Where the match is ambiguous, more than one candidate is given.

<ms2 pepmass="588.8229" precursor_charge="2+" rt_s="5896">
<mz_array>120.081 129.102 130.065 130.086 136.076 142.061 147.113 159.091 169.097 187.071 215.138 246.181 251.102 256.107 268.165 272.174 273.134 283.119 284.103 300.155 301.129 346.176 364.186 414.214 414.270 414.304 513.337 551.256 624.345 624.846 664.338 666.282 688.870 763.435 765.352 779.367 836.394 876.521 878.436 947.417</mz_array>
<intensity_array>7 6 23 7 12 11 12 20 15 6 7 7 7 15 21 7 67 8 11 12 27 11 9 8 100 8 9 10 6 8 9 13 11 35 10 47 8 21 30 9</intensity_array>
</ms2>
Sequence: NWLSYVPAVK
Assignment confidence: secure, 99%
Next best: -
Modified residues: none; Precursor error: -2.2 ppm; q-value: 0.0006; From protein: Uncharacterized protein (AXG93_399s1250, A0A176WL04); Position in protein: 1796-1805; Precursor neutral mass: 1175.631 Da; Termini: one end was not made by the enzyme; Order not fixed by the main ion series: N1-W2, S4-Y5, P7-A8
Identified fragments: 129.102 = y1-H2O, 130.086 = y1-NH3, 136.076 = imm. Y, 147.113 = y1, 159.091 = imm. W, 169.097 = internal-PA, 246.181 = y2, 251.102 = internal-SY, 268.165 = internal-VPA, 273.134 = a2, 283.119 = b2-H2O, 284.103 = b2-NH3, 301.129 = b2, 346.176 = internal-LSY-H2O, 364.186 = internal-LSY, 414.214 = b3, 414.270 = y4, 513.337 = y5, 763.435 = y7, 876.521 = y8

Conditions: The sample derives from Marchantia polymorpha. Enzyme used for proteolysis: trypsin. Precursors were fragmented using HCD; instrument: Orbitrap Exploris 480.